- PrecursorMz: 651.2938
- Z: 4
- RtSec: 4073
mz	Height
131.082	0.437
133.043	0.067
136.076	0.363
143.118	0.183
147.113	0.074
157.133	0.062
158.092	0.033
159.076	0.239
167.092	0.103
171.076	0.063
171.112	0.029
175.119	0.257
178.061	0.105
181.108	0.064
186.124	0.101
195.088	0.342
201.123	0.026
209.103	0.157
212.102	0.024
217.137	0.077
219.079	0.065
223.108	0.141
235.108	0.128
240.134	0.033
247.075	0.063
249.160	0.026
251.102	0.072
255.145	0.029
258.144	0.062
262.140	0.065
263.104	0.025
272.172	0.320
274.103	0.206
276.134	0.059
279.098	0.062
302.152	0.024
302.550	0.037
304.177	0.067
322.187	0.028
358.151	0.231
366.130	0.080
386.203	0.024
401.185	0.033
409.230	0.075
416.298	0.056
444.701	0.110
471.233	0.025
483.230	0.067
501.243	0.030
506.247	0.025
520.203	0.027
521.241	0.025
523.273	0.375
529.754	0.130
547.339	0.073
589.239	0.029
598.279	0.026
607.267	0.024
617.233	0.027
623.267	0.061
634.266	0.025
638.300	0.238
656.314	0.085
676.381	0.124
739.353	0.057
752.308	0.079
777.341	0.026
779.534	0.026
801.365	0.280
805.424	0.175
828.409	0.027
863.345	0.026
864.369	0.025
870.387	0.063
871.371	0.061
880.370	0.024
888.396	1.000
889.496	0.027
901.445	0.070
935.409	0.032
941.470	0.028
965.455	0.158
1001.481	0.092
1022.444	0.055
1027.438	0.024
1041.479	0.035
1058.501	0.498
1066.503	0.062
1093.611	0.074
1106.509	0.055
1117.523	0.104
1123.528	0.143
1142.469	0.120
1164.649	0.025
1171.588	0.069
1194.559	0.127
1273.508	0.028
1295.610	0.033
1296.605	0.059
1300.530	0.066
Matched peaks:
175.119 → y1 +R
272.172 → y2 +P
409.230 → y3 +H
523.273 → y4 +N
262.140 → y4++
638.300 → y5 +D
801.365 → y6 +Y
401.185 → y6++
888.396 → y7 +S
444.701 → y7++
1001.481 → y8 +I
501.243 → y8++
1058.501 → y9 +G
529.754 → y9++
1171.588 → y10 +L
159.076 → b2 +SA
274.103 → b3 +D
935.409 → b8
1022.444 → b9 +S
1300.530 → b11 +YD
158.092 → y1-NH3
255.145 → y2-NH3
506.247 → y4-NH3
870.387 → y7-H2O
871.371 → y7-NH3
1041.479 → y9-NH3
521.241 → y9-NH3++
131.082 → a2
143.118 → int(LG-CO)
171.112 → int(LG)
201.123 → int(IS)
219.079 → int(DM-CO)
223.108 → int(SY-CO)
235.108 → int(DF-CO)
240.134 → int(EK-H2O)
247.075 → int(DM)
251.102 → int(SY)
258.144 → int(EK)
263.104 → int(DF)
276.134 → int(FQ)
279.098 → int(YD)
302.152 → int(MLG)
366.130 → int(SYD)
386.203 → int(QEK)
520.203 → int(DFQE)
136.076 → Y immonium
Assignment: SADFQEKESYDMLGISYDNHPR
Assignment confidence: 99%
Calculated mass: 2601.1442 Da
Precursor error: +0.7 ppm
Bond coverage: 15 of 21
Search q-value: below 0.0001
Source protein: NAD(P)H-quinone oxidoreductase subunit J, chloroplastic (ndhJ, A0A1D8DAP6)
Protein's organism: Cajanus cajan
Neutral mass: 2601.146 Da
Further peaks fit a co-eluting peptide: GHYLNATAGTC[Carbamidomethyl]EEMIKR (3+, m/z 650.98): b2 195.088, b3 358.151, y3 416.298, b4 471.233, y4 547.339, b6 656.314, y5 676.381, y6 805.424, y7 965.455, y8 1066.503, y9 1123.528, y10 1194.559, y11 1295.610

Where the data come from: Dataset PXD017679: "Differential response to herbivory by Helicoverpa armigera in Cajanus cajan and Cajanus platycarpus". The sample derives from Cajanus cajan. Sample conditions: material: leaf. The protease here was trypsin. Analysis was carried out on Q Exactive HF.